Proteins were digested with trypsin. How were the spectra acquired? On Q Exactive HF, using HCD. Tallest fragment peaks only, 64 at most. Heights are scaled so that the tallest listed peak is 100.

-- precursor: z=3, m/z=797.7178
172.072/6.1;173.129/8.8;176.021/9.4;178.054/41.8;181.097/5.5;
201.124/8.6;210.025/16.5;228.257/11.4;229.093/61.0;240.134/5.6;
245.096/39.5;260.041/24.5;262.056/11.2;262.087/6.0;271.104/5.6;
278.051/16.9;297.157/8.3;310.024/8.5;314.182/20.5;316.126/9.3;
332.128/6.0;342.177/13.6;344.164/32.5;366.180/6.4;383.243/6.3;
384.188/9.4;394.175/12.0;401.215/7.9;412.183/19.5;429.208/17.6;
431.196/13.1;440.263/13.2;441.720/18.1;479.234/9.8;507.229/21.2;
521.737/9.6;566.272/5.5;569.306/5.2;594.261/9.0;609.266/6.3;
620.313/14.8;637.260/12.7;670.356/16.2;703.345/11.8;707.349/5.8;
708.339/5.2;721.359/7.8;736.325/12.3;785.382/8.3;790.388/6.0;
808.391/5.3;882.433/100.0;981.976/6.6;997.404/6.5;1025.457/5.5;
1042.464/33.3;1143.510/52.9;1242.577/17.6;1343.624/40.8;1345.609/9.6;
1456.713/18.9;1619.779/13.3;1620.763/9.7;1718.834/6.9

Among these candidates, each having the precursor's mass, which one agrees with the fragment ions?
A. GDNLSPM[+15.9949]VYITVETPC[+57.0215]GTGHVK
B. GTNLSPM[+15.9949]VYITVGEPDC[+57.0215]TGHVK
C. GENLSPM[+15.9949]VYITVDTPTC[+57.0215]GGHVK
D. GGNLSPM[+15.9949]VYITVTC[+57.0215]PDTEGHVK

Candidate D, GGNLSPM[+15.9949]VYITVTC[+57.0215]PDTEGHVK.

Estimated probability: 0.99
Peak annotations: 172.072 int GN, 173.129 int LS-CO, 201.124 int LS, 229.093 b3, 245.096 int PM[+15.9949], 262.087 int TC[+57.0215], 314.182 a4, 332.128 int SPM[+15.9949], 342.177 b4, 344.164 int PM[+15.9949]V, 383.243 y3, 384.188 y7-H2O^2, 401.215 a5, 412.183 b5-NH3, 429.208 b5, 431.196 int SPM[+15.9949]V, 440.263 y4, 441.720 y8^2, 507.229 int PM[+15.9949]VY, 521.737 y9^2, 569.306 y5, 620.313 int PM[+15.9949]VYI, 637.260 int PDTEGH, 670.356 y6, 721.359 int PM[+15.9949]VYIT, 785.382 y7, 882.433 y8, 981.976 y17^2, 1042.464 y9, 1143.510 y10, 1242.577 y11, 1343.624 y12, 1456.713 y13, 1619.779 y14, 1718.834 y15